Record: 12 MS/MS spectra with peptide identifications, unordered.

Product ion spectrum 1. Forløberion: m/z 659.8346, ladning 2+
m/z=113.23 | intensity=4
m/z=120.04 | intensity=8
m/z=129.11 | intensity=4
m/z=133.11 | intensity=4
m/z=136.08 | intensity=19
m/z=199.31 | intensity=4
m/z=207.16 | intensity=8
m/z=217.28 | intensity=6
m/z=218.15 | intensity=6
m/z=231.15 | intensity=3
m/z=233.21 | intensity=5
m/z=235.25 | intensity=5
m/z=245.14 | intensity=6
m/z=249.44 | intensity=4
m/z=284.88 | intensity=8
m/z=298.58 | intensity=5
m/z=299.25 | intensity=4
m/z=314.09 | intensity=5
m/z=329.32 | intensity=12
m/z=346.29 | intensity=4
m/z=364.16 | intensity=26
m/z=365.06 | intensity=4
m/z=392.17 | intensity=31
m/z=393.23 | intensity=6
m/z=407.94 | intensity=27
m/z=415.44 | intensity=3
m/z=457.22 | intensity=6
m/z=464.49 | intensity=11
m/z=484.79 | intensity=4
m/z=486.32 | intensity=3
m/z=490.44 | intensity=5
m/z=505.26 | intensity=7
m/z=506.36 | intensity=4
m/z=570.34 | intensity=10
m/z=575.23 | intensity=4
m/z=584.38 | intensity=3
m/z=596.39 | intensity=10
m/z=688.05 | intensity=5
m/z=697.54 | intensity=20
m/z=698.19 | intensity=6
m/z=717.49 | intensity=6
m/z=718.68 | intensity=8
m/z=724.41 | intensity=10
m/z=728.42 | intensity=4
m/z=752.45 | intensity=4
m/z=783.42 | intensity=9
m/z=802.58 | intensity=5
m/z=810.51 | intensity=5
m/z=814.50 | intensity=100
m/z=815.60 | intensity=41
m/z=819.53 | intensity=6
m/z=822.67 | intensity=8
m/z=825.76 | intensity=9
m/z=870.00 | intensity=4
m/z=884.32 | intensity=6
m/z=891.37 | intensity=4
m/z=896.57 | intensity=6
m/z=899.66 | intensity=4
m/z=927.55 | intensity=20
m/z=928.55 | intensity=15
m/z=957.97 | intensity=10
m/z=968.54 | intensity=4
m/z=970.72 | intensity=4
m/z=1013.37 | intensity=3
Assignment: YC[+125.0477]LPFLQPGR
Conf.: probable, 90%
Organism: Homo sapiens
Ions assigned: Imm-F at 120.04; y3 at 329.32; a2 at 364.16; b2 at 392.17; b2 isotope at 393.23; y7^2 at 407.94; y4 at 457.22; y8^2 at 464.49; b3 at 505.26; y5 at 570.34; b4-H2O at 584.38; y6 at 717.49; y7 at 814.50; y7 isotope at 815.60; y8 at 927.55; y8 isotope at 928.55

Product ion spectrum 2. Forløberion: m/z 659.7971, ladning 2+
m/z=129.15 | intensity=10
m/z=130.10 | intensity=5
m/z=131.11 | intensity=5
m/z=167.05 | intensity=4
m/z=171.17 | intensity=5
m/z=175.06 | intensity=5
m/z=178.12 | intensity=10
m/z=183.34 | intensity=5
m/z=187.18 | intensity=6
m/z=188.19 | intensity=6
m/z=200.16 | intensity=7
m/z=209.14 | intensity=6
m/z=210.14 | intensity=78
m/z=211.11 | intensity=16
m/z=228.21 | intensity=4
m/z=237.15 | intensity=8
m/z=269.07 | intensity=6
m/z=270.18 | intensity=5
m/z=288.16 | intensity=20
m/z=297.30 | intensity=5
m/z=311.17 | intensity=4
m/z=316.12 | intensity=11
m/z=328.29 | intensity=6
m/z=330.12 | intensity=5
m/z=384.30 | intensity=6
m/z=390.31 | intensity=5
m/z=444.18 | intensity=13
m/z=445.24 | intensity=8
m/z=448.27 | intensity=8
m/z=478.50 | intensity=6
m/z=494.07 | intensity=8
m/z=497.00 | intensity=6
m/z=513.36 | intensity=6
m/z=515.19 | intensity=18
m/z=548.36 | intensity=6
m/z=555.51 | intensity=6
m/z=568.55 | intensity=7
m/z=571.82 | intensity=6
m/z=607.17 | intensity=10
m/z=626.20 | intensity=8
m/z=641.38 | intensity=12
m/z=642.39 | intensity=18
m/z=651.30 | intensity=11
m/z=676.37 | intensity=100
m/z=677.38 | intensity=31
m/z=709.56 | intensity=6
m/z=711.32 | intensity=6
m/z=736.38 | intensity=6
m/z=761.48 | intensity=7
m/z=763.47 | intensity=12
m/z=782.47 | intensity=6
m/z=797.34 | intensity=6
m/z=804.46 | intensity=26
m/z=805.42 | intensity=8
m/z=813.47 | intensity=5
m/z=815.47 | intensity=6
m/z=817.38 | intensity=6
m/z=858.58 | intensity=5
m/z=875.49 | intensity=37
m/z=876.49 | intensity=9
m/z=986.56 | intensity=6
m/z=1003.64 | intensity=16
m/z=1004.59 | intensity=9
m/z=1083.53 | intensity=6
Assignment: SC[+125.0477]QAQPTTMAR
Conf.: probable, 90%
Organism: Bos taurus
Ions assigned: y1 at 175.06; y2-H2O at 228.21; a2 at 288.16; b2 at 316.12; b3 at 444.18; b4 at 515.19; b5-NH3 at 626.20; y6 at 676.37; y6 isotope at 677.38; y7 at 804.46; y7 isotope at 805.42; a7 at 813.47; y8 at 875.49; y8 isotope at 876.49; y9-NH3 at 986.56; y9 at 1003.64; y9 isotope at 1004.59

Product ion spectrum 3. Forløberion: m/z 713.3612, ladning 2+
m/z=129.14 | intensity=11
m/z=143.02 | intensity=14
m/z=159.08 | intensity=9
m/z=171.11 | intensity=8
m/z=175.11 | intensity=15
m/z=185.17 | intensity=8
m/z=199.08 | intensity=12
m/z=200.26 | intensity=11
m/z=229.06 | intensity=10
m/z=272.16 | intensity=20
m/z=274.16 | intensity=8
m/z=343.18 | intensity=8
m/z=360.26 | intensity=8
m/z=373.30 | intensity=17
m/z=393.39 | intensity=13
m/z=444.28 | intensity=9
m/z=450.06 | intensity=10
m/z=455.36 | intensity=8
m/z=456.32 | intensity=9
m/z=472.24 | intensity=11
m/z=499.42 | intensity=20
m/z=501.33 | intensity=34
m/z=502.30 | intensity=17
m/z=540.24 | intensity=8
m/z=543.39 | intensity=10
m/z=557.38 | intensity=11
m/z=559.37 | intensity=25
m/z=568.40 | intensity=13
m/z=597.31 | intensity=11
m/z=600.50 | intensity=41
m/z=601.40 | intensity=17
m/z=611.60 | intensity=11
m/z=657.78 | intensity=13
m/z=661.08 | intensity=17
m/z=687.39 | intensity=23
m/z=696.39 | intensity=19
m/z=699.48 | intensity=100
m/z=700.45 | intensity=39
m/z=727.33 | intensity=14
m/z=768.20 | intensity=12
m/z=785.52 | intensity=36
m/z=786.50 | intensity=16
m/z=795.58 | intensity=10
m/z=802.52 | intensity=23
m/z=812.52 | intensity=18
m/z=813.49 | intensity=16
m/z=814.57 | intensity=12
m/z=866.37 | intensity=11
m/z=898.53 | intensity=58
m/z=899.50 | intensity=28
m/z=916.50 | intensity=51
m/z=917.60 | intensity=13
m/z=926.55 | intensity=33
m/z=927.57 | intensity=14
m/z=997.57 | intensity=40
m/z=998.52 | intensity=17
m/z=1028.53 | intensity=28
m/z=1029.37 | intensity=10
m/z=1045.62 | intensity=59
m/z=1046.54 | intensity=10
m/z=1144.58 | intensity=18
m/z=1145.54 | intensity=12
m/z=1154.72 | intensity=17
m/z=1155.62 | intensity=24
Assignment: AAEC[+125.0477]NIVVTQPR
Conf.: probable, 90%
Organism: Homo sapiens
Ions assigned: b2 at 143.02; y1 at 175.11; b3 or y2 at 272.16; a4 at 472.24; y4 at 501.33; b5-NH3 at 597.31; y5 at 600.50; y5 isotope at 601.40; y6 at 699.48; y6 isotope at 700.45; b6 at 727.33; y7 at 812.52; y8 at 926.55; y8 isotope at 927.57; y9 at 1154.72

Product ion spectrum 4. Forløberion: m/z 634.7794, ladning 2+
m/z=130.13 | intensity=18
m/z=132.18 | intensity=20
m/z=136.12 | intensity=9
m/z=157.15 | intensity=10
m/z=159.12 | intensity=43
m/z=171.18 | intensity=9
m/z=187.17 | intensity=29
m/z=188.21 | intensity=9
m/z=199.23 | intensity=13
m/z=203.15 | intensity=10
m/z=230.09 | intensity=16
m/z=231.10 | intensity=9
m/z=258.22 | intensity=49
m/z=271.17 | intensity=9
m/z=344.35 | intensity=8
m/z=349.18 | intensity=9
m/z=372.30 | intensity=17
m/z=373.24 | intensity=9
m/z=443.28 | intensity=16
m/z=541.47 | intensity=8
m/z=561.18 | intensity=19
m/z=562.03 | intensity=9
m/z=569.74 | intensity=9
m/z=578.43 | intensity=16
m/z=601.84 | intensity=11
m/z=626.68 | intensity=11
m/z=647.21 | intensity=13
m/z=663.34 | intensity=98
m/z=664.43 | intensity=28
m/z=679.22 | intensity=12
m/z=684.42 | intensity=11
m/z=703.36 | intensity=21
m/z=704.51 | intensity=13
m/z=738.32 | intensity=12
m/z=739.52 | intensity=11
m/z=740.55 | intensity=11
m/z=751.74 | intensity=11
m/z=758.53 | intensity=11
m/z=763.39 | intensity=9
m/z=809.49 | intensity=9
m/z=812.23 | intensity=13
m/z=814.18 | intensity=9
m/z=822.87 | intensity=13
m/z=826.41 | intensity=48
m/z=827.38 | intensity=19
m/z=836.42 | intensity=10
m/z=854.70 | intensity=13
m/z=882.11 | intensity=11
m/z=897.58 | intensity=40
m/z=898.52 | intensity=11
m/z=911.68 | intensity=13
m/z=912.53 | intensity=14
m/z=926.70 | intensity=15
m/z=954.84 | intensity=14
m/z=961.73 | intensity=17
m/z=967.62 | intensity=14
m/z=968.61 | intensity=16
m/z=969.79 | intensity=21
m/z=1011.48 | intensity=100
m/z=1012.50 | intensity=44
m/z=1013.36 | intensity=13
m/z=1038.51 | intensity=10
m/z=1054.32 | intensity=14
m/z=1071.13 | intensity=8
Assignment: AWNAYPYC[+125.0477]R
Conf.: probable, 90%
Ions assigned: Imm-Y at 136.12; y1-H2O at 157.15; Imm-W at 159.12; a2 at 230.09; b2 at 258.22; b3 at 372.30; b4 at 443.28; y4 at 663.34; y4 isotope at 664.43; b6 at 703.36; y5 at 826.41; y5 isotope at 827.38; y6 at 897.58; y6 isotope at 898.52; y7 at 1011.48; y7 isotope at 1012.50

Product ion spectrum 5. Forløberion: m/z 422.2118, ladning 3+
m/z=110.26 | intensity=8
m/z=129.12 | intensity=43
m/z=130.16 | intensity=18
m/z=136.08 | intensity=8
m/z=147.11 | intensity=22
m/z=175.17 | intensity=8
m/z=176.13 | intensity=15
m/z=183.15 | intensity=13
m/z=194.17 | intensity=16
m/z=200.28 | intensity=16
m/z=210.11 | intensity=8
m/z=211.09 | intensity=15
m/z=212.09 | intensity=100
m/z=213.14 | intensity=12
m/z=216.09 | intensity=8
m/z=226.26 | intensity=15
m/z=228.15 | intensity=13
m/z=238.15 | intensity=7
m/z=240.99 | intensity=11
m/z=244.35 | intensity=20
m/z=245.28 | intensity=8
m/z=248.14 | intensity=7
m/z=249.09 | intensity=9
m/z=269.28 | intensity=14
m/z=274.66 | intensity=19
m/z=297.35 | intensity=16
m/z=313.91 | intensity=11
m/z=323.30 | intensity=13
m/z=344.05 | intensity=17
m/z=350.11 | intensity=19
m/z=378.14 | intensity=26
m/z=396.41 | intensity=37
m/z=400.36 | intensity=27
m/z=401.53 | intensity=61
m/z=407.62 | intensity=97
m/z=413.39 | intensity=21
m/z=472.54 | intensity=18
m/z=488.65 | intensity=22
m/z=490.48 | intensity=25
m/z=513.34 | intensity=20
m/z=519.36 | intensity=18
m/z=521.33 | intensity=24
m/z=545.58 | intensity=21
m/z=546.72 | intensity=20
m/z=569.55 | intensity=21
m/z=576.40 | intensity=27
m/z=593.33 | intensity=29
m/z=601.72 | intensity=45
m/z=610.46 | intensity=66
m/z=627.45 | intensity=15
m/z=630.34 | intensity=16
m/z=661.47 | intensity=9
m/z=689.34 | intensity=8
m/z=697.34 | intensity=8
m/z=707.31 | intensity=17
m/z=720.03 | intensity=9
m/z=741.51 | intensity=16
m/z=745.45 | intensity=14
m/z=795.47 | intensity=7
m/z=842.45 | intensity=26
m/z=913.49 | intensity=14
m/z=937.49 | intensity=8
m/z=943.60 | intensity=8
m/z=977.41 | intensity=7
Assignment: C[+125.0477]GHTNNLRPK
Conf.: probable, 90%
Organism: Homo sapiens
Ions assigned: Imm-H at 110.26; y1-H2O at 129.12; y1 at 147.11; y5^3 at 210.11; b3^2 at 212.09; y3 at 400.36; y8^2 at 490.48; y4 at 513.34; y5 at 627.45; y6 at 741.51; y7 at 842.45

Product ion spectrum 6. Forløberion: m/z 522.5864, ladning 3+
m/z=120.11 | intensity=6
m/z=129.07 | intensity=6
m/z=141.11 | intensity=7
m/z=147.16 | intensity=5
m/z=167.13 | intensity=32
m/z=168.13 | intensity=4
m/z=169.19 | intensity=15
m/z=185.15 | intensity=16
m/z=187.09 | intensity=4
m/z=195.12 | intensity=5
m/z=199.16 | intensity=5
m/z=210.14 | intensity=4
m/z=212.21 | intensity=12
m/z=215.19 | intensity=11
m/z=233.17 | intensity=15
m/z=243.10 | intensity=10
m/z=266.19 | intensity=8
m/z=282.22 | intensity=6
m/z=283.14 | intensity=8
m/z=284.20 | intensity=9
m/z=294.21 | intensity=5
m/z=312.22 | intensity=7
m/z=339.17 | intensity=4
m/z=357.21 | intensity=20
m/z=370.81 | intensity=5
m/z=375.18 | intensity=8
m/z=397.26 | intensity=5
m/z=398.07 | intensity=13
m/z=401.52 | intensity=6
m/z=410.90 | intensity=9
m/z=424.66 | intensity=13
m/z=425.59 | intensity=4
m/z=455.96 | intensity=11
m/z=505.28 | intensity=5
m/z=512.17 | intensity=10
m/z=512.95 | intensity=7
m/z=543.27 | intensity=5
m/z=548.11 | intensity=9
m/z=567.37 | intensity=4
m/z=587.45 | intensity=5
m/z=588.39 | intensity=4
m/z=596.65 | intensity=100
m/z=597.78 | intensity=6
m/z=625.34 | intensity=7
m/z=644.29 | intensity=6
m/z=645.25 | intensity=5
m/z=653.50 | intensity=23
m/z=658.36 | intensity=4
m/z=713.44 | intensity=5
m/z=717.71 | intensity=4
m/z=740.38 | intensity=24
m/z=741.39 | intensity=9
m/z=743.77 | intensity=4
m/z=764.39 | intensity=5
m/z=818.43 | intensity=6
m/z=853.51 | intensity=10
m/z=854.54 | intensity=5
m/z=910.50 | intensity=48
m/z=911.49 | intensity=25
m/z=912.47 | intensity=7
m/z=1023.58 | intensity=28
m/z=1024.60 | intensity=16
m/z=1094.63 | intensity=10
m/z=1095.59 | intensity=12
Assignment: EMNPALGIDC[+125.0477]LHK
Conf.: probable, 90%
Organism: Homo sapiens
Ions assigned: y1 at 147.16; y3^2 at 199.16; a2 at 233.17; b2-H2O at 243.10; y2-H2O at 266.19; y2 at 284.20; b3-H2O or b7^2 at 357.21; y5^2 at 370.81; b3 at 375.18; y3 at 397.26; y10^3 at 398.07; y7^2 at 455.96; y8^2 at 512.17; b5 at 543.27; y9^2 at 548.11; y10-H2O^2 at 587.45; y10^2 at 596.65; y4 at 625.34; y11^2 at 653.50; b7 at 713.44; y5 at 740.38; y5 isotope at 741.39; y6 at 853.51; y6 isotope at 854.54; y7 at 910.50; y7 isotope at 911.49; y8 at 1023.58; y8 isotope at 1024.60; y9 at 1094.63

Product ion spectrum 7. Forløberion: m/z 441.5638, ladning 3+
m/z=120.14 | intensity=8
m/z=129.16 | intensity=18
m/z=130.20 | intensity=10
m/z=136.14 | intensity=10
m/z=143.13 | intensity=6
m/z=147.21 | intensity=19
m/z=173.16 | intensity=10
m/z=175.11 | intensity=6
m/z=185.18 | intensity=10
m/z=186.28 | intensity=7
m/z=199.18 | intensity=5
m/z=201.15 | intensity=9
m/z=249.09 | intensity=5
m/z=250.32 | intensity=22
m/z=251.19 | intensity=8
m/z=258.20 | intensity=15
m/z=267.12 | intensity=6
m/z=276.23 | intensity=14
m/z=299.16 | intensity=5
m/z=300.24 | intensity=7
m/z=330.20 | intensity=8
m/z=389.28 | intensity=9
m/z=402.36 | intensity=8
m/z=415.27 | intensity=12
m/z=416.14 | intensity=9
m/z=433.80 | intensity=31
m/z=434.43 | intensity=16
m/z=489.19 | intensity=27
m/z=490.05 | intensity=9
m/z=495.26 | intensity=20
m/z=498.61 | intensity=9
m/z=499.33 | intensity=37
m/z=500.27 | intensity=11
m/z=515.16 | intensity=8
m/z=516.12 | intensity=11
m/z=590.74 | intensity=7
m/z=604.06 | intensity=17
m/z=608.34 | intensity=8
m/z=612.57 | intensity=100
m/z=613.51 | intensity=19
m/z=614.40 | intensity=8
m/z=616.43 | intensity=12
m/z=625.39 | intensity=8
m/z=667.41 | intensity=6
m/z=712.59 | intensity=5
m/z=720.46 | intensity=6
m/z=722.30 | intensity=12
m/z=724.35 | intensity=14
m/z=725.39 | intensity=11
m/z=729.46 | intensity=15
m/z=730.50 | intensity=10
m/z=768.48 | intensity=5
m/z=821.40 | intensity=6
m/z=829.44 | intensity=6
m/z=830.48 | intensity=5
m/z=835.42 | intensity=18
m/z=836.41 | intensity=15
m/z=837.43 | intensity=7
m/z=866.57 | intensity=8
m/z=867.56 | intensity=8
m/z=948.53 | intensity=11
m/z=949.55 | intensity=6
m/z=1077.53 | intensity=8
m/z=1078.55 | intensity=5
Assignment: VC[+125.0477]EHLNLLEK
Conf.: probable, 90%
Ions assigned: y1-H2O at 129.16; y1 at 147.21; y2-H2O at 258.20; y2 at 276.23; y3 at 389.28; b6-H2O^2 at 402.36; y7^2 at 433.80; y8^2 at 498.61; y9^2 at 612.57; y5 at 616.43; y6 at 729.46; b6 at 821.40; y7 at 866.57

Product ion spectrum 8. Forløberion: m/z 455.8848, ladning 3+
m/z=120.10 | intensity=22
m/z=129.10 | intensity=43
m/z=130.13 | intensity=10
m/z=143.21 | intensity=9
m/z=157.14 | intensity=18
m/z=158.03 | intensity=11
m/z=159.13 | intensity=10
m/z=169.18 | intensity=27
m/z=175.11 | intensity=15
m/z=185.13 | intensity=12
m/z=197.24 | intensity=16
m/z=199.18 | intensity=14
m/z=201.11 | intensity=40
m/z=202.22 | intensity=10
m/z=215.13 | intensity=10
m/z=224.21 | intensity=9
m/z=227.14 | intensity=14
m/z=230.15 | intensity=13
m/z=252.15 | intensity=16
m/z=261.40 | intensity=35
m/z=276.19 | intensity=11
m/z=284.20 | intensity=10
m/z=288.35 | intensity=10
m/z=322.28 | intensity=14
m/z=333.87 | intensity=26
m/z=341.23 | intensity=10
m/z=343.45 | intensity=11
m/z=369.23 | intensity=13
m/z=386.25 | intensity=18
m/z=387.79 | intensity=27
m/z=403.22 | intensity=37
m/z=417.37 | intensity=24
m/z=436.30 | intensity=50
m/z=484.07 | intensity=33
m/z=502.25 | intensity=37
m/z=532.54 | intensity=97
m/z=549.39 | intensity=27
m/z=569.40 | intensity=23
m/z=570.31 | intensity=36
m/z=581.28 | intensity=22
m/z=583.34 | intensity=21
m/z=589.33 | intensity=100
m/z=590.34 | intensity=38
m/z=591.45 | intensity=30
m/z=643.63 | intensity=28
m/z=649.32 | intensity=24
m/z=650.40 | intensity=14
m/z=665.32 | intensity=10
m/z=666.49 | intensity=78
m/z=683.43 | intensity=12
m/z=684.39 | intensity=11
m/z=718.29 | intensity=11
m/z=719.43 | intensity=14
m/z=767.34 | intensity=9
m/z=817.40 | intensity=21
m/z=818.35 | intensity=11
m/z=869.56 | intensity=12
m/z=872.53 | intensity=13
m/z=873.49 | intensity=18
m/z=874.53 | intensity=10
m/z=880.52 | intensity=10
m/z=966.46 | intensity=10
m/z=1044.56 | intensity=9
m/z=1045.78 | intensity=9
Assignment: AIHNIC[+125.0477]SVC[+125.0477]R
Conf.: probable, 90%
Organism: Homo sapiens
Ions assigned: a2 or y1-H2O at 157.14; y1 at 175.11; b2 at 185.13; b3 at 322.28; y2 at 403.22; b4 at 436.30; y3 at 502.25; b5 at 549.39; y4 at 589.33; y4 isotope at 590.34; y5 at 817.40; y5 isotope at 818.35; y7 at 1044.56

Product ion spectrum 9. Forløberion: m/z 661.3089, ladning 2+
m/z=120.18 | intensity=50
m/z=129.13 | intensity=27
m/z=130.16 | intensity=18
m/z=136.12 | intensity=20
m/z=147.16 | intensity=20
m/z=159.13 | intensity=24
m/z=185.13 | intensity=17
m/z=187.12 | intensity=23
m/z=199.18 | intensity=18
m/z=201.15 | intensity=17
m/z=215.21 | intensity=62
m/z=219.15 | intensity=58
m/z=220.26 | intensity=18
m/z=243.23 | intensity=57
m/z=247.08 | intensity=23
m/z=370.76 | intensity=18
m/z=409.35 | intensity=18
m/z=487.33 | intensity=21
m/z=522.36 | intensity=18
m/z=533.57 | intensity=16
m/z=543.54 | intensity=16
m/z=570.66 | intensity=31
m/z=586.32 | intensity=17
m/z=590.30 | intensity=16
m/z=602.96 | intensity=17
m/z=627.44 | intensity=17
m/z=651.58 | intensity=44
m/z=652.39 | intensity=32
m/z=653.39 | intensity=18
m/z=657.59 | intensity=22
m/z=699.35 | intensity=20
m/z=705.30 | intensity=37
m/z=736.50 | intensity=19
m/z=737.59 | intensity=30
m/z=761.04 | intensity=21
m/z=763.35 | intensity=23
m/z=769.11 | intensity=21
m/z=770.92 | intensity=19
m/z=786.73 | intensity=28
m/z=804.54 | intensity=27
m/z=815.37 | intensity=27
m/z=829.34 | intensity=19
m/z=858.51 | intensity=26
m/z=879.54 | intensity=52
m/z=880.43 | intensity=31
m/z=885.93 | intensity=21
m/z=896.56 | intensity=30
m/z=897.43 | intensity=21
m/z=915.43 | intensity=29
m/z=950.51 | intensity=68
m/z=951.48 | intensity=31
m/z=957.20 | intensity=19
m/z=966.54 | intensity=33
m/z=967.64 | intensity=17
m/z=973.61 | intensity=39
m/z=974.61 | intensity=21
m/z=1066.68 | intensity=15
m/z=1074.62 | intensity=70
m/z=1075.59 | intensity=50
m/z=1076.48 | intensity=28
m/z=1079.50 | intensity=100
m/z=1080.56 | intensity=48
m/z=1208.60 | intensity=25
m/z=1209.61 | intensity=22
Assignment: IEEAC[+125.0477]EIYAR
Conf.: probable, 90%
Organism: Homo sapiens
Ions assigned: Imm-Y at 136.12; a2 at 215.21; b2 at 243.23; y3 at 409.35; y4 at 522.36; y5 at 651.58; y6 at 879.54; y6 isotope at 880.43; y7 at 950.51; y7 isotope at 951.48; y8 at 1079.50; y8 isotope at 1080.56; y9 at 1208.60; y9 isotope at 1209.61

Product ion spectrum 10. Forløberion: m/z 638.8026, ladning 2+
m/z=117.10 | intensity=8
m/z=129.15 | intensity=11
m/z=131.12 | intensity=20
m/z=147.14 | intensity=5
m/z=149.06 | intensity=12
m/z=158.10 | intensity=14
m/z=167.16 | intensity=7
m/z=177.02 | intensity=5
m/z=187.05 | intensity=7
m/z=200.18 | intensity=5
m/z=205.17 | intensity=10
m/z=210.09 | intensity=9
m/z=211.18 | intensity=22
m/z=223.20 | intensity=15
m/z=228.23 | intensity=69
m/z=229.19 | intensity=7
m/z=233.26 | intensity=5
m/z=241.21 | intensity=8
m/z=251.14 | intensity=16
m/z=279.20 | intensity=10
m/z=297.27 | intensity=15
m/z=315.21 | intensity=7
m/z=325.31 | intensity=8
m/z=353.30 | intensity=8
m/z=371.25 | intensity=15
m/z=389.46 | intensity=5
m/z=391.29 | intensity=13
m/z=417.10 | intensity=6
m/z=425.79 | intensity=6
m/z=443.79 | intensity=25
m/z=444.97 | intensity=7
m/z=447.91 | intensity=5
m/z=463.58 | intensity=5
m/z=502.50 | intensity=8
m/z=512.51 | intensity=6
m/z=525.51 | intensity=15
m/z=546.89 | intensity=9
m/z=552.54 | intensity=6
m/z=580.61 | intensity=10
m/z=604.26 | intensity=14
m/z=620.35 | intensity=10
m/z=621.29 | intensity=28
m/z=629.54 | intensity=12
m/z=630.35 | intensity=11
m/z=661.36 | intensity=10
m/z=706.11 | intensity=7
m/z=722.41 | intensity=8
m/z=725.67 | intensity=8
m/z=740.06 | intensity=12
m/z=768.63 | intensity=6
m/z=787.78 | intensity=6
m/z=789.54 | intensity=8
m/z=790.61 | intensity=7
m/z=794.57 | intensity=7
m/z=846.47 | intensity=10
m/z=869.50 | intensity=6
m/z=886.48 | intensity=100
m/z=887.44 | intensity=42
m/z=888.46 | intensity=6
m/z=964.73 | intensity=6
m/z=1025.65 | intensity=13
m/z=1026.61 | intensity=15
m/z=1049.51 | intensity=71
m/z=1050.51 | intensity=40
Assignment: VQYPQSQAC[+125.0477]K
Conf.: probable, 90%
Organism: Homo sapiens
Ions assigned: y1-H2O at 129.15; y1 at 147.14; a2 at 200.18; b2-H2O at 210.09; b2-NH3 at 211.18; b2 at 228.23; b3 at 391.29; y7^2 at 443.79; y8^2 at 525.51; y5 at 661.36; y6 at 789.54; y7-NH3 at 869.50; y7 at 886.48; y7 isotope at 887.44; y8 at 1049.51; y8 isotope at 1050.51

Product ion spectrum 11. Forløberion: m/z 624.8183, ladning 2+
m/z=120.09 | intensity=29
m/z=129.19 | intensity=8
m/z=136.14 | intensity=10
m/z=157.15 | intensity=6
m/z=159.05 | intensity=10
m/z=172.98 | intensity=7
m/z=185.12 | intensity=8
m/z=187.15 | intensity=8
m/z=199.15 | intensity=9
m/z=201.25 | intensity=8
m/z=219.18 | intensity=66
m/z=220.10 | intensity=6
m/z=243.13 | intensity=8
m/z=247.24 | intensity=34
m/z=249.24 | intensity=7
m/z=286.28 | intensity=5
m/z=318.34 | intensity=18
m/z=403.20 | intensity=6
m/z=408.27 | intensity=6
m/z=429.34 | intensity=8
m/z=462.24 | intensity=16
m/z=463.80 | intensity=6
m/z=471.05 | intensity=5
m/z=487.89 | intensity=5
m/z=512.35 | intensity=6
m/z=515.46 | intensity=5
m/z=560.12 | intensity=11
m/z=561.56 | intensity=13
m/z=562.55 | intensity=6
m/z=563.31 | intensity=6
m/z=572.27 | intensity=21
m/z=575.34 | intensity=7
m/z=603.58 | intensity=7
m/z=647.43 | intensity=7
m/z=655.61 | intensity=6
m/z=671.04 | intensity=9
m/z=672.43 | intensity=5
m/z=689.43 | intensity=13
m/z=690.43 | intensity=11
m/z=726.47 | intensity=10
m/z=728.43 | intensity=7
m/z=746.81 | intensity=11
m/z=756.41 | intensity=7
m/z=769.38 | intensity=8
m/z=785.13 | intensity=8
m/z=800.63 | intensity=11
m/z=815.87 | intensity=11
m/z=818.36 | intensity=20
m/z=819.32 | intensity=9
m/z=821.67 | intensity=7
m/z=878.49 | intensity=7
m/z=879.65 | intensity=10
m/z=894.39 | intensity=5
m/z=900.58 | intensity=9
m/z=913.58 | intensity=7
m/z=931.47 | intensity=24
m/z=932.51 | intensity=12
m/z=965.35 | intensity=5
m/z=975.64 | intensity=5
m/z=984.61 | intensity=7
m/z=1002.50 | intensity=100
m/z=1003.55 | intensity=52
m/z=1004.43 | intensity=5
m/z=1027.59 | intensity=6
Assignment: FVALENISC[+125.0477]K
Conf.: probable, 90%
Organism: Homo sapiens
Ions assigned: y1-H2O at 129.19; a2 at 219.18; b2 at 247.24; b3 at 318.34; a4 at 403.20; y3 at 462.24; b5 at 560.12; y4 at 575.34; y5-NH3 at 672.43; y5 at 689.43; b7-H2O at 769.38; y6 at 818.36; y6 isotope at 819.32; y7-H2O at 913.58; y7 at 931.47; y7 isotope at 932.51; y8-H2O at 984.61; y8 at 1002.50; y8 isotope at 1003.55

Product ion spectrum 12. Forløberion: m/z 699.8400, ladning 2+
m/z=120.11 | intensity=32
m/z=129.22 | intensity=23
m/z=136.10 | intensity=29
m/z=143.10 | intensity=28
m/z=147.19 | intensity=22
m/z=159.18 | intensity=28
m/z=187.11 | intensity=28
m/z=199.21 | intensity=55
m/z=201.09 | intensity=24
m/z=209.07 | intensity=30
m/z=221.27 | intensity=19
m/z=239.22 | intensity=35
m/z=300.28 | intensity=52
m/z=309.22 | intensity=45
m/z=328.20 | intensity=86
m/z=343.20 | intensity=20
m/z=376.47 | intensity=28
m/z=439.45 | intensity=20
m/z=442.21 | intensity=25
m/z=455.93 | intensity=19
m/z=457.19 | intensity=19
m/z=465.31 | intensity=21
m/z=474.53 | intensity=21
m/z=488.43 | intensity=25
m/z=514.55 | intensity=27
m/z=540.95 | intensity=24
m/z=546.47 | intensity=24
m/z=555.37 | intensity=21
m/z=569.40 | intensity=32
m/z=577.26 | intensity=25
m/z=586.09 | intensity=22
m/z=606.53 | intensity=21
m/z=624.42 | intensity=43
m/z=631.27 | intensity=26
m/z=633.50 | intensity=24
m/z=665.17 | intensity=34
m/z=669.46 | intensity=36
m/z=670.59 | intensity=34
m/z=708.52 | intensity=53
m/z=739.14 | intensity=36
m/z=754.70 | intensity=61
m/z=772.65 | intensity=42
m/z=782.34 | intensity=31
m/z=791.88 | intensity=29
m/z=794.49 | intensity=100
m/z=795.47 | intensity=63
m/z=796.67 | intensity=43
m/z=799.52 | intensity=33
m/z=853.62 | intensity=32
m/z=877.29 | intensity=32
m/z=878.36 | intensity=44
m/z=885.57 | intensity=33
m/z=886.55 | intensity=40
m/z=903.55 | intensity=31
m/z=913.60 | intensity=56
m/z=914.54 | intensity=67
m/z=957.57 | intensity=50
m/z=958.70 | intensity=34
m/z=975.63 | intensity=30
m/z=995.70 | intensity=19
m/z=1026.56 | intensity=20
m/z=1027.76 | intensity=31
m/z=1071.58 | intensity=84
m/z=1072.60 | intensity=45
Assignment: VC[+125.0477]NYGLTFTQK
Conf.: probable, 90%
Organism: Homo sapiens
Ions assigned: Imm-F at 120.11; y1-H2O at 129.22; Imm-Y at 136.10; y1 at 147.19; a2 at 300.28; b2 at 328.20; y3 at 376.47; b3 at 442.21; a4 at 577.26; y5 at 624.42; y7 at 794.49; y7 isotope at 795.47; y8 at 957.57; y8 isotope at 958.70; y9 at 1071.58; y9 isotope at 1072.60

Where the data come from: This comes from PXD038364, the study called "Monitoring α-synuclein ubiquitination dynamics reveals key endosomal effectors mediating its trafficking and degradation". The sample is from Homo sapiens. Anti-alpha-synuclein immunoprecipitation, on-bead reduction, iodoacetamide alkylation, SMART Digest trypsin at 70°C; nanoLC on 50 cm EasySpray column, 60 min gradient; Orbitrap Fusion Lumos or Q Exactive, HCD with ion trap MS2, label-free MaxQuant quantification. Enzyme: trypsin. MS2 resolution: low (0.5 m/z tolerance).